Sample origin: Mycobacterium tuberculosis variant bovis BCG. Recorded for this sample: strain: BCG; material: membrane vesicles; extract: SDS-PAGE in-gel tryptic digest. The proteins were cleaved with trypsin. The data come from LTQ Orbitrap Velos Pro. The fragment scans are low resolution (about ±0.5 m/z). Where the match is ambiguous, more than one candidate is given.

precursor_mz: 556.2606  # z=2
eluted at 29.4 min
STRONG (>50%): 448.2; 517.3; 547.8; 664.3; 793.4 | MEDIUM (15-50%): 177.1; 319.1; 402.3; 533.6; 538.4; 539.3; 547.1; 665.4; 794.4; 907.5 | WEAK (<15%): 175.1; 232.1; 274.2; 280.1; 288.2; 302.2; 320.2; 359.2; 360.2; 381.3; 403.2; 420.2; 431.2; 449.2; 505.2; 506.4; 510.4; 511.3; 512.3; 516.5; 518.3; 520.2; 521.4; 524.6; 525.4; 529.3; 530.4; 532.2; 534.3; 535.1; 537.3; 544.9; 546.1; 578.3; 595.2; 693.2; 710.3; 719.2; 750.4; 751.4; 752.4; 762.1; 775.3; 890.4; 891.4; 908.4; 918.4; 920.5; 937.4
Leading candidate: [Carbamidomethyl]-FNEFDNLR
Estimated probability: 80%
Observed mass: 1110.507 Da
Matched peaks:
  664.3 y5
  793.4 y6
  448.2 b3
  517.3 y4
  319.1 b2
  794.4 y6 isotope
  402.3 y3
  665.4 y5 isotope
  177.1 a1
  547.1 precursor-H2O²⁺
  907.5 y7
  710.3 b5
  518.3 y4 isotope
  595.2 b4
  288.2 y2
  890.4 y7-NH3
  449.2 b3 isotope
  693.2 b5-NH3
  175.1 y1
  908.4 y7 isotope
  937.4 b7
  578.3 b4-NH3
  775.3 y6-H2O
  431.2 b3-NH3
  891.4 y7-NH3 isotope
  302.2 b2-NH3
  420.2 a3